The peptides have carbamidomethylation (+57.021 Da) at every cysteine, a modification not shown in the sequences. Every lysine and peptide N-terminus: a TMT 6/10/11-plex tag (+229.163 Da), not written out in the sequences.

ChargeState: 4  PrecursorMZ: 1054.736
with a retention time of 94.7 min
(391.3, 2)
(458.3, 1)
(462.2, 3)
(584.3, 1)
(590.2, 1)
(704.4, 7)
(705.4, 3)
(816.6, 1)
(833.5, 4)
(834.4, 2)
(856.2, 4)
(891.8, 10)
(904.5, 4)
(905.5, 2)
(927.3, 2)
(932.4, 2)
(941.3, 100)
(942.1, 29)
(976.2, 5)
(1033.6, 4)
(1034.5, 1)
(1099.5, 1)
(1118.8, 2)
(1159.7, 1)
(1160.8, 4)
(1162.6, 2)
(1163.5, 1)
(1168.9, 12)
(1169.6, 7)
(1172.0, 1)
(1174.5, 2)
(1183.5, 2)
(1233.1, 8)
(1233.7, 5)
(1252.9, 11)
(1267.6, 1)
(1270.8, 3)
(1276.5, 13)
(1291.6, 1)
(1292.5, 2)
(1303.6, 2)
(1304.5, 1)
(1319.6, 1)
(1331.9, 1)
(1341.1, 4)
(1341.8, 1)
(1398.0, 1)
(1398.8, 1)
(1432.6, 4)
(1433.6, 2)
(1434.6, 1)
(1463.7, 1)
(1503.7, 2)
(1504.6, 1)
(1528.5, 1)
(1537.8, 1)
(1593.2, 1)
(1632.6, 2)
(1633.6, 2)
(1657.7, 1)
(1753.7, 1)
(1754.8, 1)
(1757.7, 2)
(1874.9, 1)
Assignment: AKQEPEVN(-nh3)GGSGDAVPSGNEVSENMEEEAENQAESR
Confidence: 0.55
Ion assignments: y4+ (462.2), y6+ (704.4), y6+ isotope (705.4), y7+ (833.5), y7+ isotope (834.4), b13++ (856.2), b14++ (891.8), y8+ (904.5), y8+ isotope (905.5), b15++ (941.3), y9+ (1033.6), y9+ isotope (1034.5), b19++ (1118.8), y21++ (1168.9), b20++ (1183.5), b22++ (1276.5)

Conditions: The analysed material came from Homo sapiens. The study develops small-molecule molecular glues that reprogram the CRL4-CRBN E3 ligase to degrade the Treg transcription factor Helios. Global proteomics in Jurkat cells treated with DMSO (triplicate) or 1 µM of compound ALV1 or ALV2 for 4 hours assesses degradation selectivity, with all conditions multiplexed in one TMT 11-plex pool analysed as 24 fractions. Protease for the digest: trypsin. Fragment spectra were generated by CID and measured on Orbitrap Fusion Lumos. Fragment m/z values are accurate only to about 0.5.